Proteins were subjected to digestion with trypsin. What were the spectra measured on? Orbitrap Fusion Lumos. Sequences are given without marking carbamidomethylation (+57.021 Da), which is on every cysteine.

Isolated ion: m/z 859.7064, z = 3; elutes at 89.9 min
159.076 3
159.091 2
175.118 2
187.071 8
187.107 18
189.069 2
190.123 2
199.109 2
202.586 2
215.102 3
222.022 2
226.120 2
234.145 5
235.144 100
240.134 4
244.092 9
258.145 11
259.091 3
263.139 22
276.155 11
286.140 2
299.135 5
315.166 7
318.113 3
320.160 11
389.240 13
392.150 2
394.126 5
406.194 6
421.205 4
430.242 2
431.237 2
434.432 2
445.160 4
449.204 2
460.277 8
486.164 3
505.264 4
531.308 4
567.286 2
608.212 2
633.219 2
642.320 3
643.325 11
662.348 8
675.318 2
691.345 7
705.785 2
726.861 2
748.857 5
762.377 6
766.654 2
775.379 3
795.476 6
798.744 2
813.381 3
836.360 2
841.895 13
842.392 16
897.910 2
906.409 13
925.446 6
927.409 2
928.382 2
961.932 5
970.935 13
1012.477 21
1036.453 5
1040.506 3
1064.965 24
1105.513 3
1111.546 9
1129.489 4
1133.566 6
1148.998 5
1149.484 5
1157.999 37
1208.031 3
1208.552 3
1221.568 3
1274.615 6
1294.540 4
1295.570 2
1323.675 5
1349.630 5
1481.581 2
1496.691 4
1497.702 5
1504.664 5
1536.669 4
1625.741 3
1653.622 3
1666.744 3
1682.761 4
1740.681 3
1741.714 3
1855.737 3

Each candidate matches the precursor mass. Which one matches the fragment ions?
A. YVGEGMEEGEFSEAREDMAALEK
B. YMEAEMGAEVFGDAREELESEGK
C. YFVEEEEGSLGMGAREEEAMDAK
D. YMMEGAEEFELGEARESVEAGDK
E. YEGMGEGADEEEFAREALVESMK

YVGEGMEEGEFSEAREDMAALEK, candidate A.

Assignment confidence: 99%
Assignments: y2 +EK = 276.155; y3 +L = 389.240; y4 +A = 460.277; y5 +A = 531.308; y6 +M = 662.348; y8 +ED = 906.409; y10 +AR = 1133.566; y10^2 = 567.286; y12 +SE = 1349.630; y12^2 = 675.318; y13 +F = 1496.691; y13^2 = 748.857; y14 +E = 1625.741; y14^2 = 813.381; y15 +G = 1682.761; y15^2 = 841.895; y17^2 +EE = 970.935; y18^2 +M = 1036.453; y19^2 +G = 1064.965; y20^2 +E = 1129.489; y21^2 +G = 1157.999; b2 +YV = 263.139; b3 +G = 320.160; b4 +E = 449.204; b15^2 = 836.360; y2-H2O = 258.145; y16-NH3^2 = 897.910; y17-H2O^2 = 961.932; y21-H2O^2 = 1148.998; y21-NH3^2 = 1149.484; a2 = 235.144; internal-GE-CO = 159.076; internal-GE = 187.071; internal-GM = 189.069; internal-GEG = 244.092; internal-EE = 259.091; internal-VGE = 286.140; internal-EGM = 318.113; internal-EEGE = 445.160; y15^2 13C = 842.392; y13 13C = 1497.702